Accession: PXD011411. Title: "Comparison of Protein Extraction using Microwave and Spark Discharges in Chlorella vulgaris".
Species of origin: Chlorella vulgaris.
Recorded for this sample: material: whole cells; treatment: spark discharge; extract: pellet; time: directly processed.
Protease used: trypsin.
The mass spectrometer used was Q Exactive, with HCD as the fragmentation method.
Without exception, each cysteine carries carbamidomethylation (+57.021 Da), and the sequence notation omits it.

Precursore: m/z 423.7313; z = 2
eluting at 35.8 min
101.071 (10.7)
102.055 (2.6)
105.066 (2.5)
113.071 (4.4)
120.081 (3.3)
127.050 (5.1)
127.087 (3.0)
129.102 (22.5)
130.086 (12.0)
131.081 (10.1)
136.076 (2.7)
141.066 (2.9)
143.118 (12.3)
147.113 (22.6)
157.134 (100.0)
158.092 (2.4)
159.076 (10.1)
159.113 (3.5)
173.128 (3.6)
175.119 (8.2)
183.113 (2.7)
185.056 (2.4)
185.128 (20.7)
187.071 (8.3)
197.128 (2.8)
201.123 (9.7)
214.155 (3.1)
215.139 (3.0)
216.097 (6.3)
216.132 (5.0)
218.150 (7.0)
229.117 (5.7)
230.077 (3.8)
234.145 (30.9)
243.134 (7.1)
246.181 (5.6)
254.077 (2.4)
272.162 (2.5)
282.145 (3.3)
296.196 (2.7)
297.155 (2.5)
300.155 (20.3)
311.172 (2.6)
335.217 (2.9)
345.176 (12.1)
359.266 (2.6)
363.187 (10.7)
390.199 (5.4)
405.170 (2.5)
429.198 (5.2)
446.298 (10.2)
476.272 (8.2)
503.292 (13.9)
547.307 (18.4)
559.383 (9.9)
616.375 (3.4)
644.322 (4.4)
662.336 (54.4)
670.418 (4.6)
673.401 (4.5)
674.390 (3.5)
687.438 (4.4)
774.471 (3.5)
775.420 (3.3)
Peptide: ALDALESK (high, 99%)
Formula: C36H63N9O14; Calculated mass: 845.4494 Da; Precursor error: -1.7 ppm; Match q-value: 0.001; Protein match: superoxide dismutase (D9Q98_001552, A0A9D4TV03); Position in protein: 11-18; Precursor neutral mass: 845.448 Da; Cleavage: one end was not made by the enzyme; Residues whose order the peaks leave open: none
Peak labels:
- 102.055: imm. E
- 129.102: y1-H2O
- 130.086: y1-NH3
- 147.113: y1
- 157.134: a2
- 159.076: int. DA-CO
- 185.128: b2
- 187.071: int. DA
- 201.123: int. LD-CO
- 215.139: int. LE-CO
- 216.132: y2-H2O
- 229.117: int. LD
- 234.145: y2
- 243.134: int. LE
- 272.162: a3
- 282.145: b3-H2O
- 300.155: b3
- 345.176: y3-H2O
- 363.187: y3
- 429.198: int. DALE
- 476.272: y4
- 547.307: y5
- 644.322: y6-H2O
- 662.336: y6
- 775.420: y7